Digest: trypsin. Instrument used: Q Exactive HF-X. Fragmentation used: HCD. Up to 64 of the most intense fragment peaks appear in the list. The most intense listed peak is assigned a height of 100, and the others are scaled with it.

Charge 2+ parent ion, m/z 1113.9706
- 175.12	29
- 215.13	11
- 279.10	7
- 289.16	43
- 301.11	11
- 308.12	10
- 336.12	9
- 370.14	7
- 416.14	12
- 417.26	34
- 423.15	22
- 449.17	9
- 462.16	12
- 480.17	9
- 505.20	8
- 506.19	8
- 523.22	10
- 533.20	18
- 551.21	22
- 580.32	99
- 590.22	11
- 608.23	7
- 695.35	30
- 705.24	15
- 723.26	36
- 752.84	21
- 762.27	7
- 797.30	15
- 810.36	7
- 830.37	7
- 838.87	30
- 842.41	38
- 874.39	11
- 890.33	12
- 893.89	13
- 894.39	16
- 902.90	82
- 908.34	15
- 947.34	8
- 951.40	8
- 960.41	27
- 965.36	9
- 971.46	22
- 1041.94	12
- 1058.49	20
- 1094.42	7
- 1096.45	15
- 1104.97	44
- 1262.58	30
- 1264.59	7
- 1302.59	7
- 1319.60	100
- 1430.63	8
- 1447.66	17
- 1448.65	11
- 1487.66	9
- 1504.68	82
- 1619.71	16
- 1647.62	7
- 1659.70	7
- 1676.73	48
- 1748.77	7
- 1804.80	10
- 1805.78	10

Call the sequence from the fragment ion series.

The 2+ precursor ion, m/z 1113.9706, has neutral mass 2225.927 Da.

y ladder from the C-terminus, baseline water + proton = 19.018:
y1 175.12: +156.10 = R
y2 289.16: +114.04 = N
y3 417.26: +128.10 = K
y4 580.32: +163.06 = Y
y5 695.35: +115.03 = D
y6 842.41: +147.06 = F
y7 971.46: +129.05 = E
y8 1058.49: +87.03 = S
y10 1262.58: +204.09 = a gap that fits F + G (order open)
y11 1319.60: +57.02 = G
y12 1447.66: +128.06 = Q
y13 1504.68: +57.02 = G
y14 1619.71: +115.03 = D
y15 1676.73: +57.02 = G
y ion 1804.80: +128.07 = a gap that fits Q, or A + G (order open)
Last y ion to whole peptide (MH+): 422.13 = a gap, left open

Reading from the N-terminal end, the b series starts at a proton (1.007):
b ion 308.12: +307.11 = a gap that fits C(+57.02) + F (order open)
b ion 423.15: +115.03 = a gap consistent with D
b ion 480.17: +57.02 = G
b ion 551.21: +71.04 = A
b ion 608.23: +57.02 = G
b ion 723.26: +115.03 = D
b ion 908.34: +185.08 = a gap that fits A + N, or G + Q (order open)
b ion 965.36: +57.02 = G
b ion 1647.62: +682.26 = a gap, left open

Combined: {307.11}{115.03}GAGDGQG{204.09}SEFDYKNR. These steps give only the mass of each gap.

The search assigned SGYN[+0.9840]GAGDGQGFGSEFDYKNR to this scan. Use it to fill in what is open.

SGY weighs 307.117, for the gap of 307.11.
N[+0.9840] weighs 115.027, for the gap of 115.03.
FG weighs 204.090, for the gap of 204.09.
The peptide's calculated mass is 2225.925 Da.

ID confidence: confident
Interpreted peaks:
  175.12 y1
  279.10 int YN[+0.9840]
  289.16 y2
  301.11 int DGQ
  308.12 b3
  336.12 int GYN[+0.9840]
  417.26 y3
  423.15 b4
  462.16 b5-H2O
  480.17 b5
  523.22 a6
  533.20 b6-H2O
  551.21 b6
  580.32 y4
  590.22 b7-H2O
  608.23 b7
  695.35 y5
  705.24 b8-H2O
  723.26 b8
  752.84 y13++
  762.27 b9-H2O
  810.36 y14++
  838.87 y15++
  842.41 y6
  874.39 y16++
  890.33 b10-H2O
  893.89 y17-H2O++
  894.39 y17-NH3++
  902.90 y17++
  908.34 b10
  947.34 b11-H2O
  951.40 y18-H2O++
  960.41 y18++
  965.36 b11
  971.46 y7
  1041.94 y19++
  1058.49 y8
  1094.42 b12-H2O
  1104.97 precursor-H2O++
  1262.58 y10
  1319.60 y11
  1430.63 y12-NH3
  1447.66 y12
  1487.66 y13-NH3
  1504.68 y13
  1619.71 y14
  1647.62 b17
  1659.70 y15-NH3
  1676.73 y15
  1804.80 y17